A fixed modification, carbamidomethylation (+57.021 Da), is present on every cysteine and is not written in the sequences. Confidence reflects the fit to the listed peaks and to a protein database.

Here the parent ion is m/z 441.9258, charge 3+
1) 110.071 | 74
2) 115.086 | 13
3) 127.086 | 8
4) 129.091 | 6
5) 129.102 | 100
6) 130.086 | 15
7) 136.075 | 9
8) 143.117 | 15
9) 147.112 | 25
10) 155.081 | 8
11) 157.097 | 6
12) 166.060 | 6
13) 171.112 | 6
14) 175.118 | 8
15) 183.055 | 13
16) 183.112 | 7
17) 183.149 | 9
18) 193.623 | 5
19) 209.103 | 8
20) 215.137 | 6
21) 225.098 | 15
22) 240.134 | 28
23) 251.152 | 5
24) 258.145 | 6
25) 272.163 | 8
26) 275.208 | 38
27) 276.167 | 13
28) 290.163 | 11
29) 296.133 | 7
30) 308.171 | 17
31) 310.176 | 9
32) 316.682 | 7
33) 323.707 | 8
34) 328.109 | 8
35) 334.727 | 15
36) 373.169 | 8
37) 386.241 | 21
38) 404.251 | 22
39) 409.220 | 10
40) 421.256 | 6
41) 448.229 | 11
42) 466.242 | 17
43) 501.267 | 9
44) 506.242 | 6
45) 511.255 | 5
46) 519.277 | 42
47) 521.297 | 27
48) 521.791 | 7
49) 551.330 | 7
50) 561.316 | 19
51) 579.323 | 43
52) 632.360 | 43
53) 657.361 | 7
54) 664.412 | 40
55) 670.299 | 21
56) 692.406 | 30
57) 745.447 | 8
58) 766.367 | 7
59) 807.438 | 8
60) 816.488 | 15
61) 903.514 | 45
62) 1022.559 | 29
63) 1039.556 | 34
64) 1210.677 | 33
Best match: LGIHSALLDEKK (confident)
PTMs: none
Calculated monoisotopic mass: 1322.7558 Da
Precursor error: -0.2 ppm
Bond coverage: 10 of 11
Order not shown by the fragments: I3-H4
Fragment matches:
1) 110.071 | 74 "imm(H)"
2) 115.086 | 13 "?"
3) 127.086 | 8 "?"
4) 129.091 | 6 "?"
5) 129.102 | 100 "y1-18"
6) 130.086 | 15 "y1-17"
7) 136.075 | 9 "?"
8) 143.117 | 15 "a2"
9) 147.112 | 25 "y1"
10) 155.081 | 8 "?"
11) 157.097 | 6 "?"
12) 166.060 | 6 "?"
13) 171.112 | 6 "b2"
14) 175.118 | 8 "?"
15) 183.055 | 13 "?"
16) 183.112 | 7 "?"
17) 183.149 | 9 "?"
18) 193.623 | 5 "y3-18^2"
19) 209.103 | 8 "?"
20) 215.137 | 6 "?"
21) 225.098 | 15 "HS internal"
22) 240.134 | 28 "EK-18 internal"
23) 251.152 | 5 "IH internal"
24) 258.145 | 6 "EK internal"
25) 272.163 | 8 "?"
26) 275.208 | 38 "y2"
27) 276.167 | 13 "?"
28) 290.163 | 11 "b6^2"
29) 296.133 | 7 "HSA internal"
30) 308.171 | 17 "y5-17^2"
31) 310.176 | 9 "?"
32) 316.682 | 7 "y5^2"
33) 323.707 | 8 "?"
34) 328.109 | 8 "?"
35) 334.727 | 15 "?"
36) 373.169 | 8 "DEK internal"
37) 386.241 | 21 "y3-18"
38) 404.251 | 22 "y3"
39) 409.220 | 10 "IHSA internal"
40) 421.256 | 6 "b4"
41) 448.229 | 11 "?"
42) 466.242 | 17 "?"
43) 501.267 | 9 "y4-18"
44) 506.242 | 6 "?"
45) 511.255 | 5 "?"
46) 519.277 | 42 "y4"
47) 521.297 | 27 "?"
48) 521.791 | 7 "?"
49) 551.330 | 7 "a6"
50) 561.316 | 19 "b6-18"
51) 579.323 | 43 "b6"
52) 632.360 | 43 "y5"
53) 657.361 | 7 "?"
54) 664.412 | 40 "a7"
55) 670.299 | 21 "?"
56) 692.406 | 30 "b7"
57) 745.447 | 8 "y6"
58) 766.367 | 7 "?"
59) 807.438 | 8 "?"
60) 816.488 | 15 "y7"
61) 903.514 | 45 "y8"
62) 1022.559 | 29 "y9-18"
63) 1039.556 | 34 "?"
64) 1210.677 | 33 "y11"

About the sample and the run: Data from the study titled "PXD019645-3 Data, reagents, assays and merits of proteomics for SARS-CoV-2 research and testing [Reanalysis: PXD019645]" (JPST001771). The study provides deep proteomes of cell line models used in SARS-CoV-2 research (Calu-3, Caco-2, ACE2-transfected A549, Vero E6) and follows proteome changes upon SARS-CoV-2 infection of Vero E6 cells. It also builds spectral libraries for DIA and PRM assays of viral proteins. Recorded for this sample: material: cells. Protein digestion was performed with trypsin. These spectra were measured on Orbitrap Fusion Lumos.